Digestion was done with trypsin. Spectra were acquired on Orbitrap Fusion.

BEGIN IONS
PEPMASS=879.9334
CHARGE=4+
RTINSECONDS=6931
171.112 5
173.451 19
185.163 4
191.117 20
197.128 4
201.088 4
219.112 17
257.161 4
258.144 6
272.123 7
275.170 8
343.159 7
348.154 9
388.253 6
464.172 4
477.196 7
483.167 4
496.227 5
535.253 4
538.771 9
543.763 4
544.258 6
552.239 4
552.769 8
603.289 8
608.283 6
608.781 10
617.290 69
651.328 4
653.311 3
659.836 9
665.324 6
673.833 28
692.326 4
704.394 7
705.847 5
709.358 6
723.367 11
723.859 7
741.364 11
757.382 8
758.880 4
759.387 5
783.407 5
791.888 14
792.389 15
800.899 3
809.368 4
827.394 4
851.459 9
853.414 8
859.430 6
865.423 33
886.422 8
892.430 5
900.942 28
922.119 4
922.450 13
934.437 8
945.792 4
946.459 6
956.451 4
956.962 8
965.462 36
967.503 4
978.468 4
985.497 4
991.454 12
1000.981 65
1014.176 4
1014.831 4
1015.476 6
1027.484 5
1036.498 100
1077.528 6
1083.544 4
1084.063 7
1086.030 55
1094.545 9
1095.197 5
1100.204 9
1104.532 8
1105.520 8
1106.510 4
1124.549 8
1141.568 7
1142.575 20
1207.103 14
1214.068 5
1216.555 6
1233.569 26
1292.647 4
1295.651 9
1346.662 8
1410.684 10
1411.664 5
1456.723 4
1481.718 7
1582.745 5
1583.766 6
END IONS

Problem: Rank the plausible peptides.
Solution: FAEESKNQGLEIVAAEAFTADSNKDFSTQLQK
Assignment confidence: confident
Close rivals: -

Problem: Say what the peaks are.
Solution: {"y2": 275.170, "y3": 388.253, "y6": 704.394, "y7": 851.459, "y11": 1295.651, "y12": 1410.684, "y12++": 705.847, "y13": 1481.718, "y13++": 741.364, "y14++": 791.888, "y15++": 865.423, "y16++": 900.942, "y17++": 965.462, "y18++": 1000.981, "y19++": 1036.498, "y20++": 1086.030, "y21++": 1142.575, "y22++": 1207.103, "y28+++": 1014.176, "y30+++": 1100.204, "b2": 219.112, "b3": 348.154, "b4": 477.196, "b6": 692.326, "b8": 934.437, "b9": 991.454, "b9++": 496.227, "b10": 1104.532, "b10++": 552.769, "b11": 1233.569, "b11++": 617.290, "b12": 1346.662, "b12++": 673.833, "b13++": 723.367, "b14++": 758.880, "y2-H2O": 257.161, "y2-NH3": 258.144, "y16-NH3++": 892.430, "y17-H2O++": 956.451, "y19-H2O++": 1027.484, "y20-NH3++": 1077.528, "b10-H2O++": 543.763, "b10-NH3++": 544.258, "b11-NH3": 1216.555, "b11-H2O++": 608.283, "b11-NH3++": 608.781, "b12-NH3++": 665.324, "a2": 191.117, "int(GL)": 171.112, "int(AE)": 201.088, "int(AAE)": 272.123, "int(AAEA)": 343.159, "b14++ isotope": 759.387, "y14++ isotope": 792.389}

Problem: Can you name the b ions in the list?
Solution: b2, b3, b4, b6, b8, b9, b10, b11, b12, b13 and b14.

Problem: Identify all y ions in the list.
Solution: y2, y3, y6, y7, y11, y12, y13, y14, y15, y16, y17, y18, y19, y20, y21, y22, y28 and y30.

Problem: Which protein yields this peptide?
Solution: ABC transporter substrate-binding protein (ABID13_001544, A0A3E2VFW0, Enterocloster citroniae), residues 215 to 246.

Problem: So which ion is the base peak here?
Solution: Ion y19++ is the peak at m/z 1036.498: the last 19 residues (AAEAFTADSNKDFSTQLQK), charge 2+.